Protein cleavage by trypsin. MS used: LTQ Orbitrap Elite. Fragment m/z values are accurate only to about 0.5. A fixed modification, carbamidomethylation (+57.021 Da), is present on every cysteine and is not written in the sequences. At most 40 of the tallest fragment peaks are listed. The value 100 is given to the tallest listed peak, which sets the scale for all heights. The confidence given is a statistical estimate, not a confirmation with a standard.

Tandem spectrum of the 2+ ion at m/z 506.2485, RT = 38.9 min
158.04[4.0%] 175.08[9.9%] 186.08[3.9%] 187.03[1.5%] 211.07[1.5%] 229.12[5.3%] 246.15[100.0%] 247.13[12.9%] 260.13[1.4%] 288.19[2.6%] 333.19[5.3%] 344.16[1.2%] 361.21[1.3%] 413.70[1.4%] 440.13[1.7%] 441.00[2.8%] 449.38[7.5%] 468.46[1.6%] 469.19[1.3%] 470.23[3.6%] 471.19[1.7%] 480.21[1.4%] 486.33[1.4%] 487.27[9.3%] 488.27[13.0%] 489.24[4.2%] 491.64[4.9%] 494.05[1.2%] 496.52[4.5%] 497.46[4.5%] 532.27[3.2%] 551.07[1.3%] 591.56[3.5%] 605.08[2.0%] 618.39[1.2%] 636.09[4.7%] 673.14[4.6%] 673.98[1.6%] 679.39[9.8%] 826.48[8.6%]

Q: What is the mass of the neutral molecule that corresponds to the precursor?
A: Neutral mass = 2 × (m/z − 1.00728) = 1010.482 Da.

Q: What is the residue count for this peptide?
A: The peptide has 8 residues.

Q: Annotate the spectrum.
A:
m/z 175.08: y1 +R
m/z 288.19: y2 +L
m/z 532.27: y4 +ED
m/z 679.39: y5 +F
m/z 826.48: y6 +F
m/z 449.38: y7++ +A
m/z 186.08: b2 +NA
m/z 333.19: b3 +F
m/z 480.21: b4 +F

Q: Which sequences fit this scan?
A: NAFFEDLR (prob. 0.99)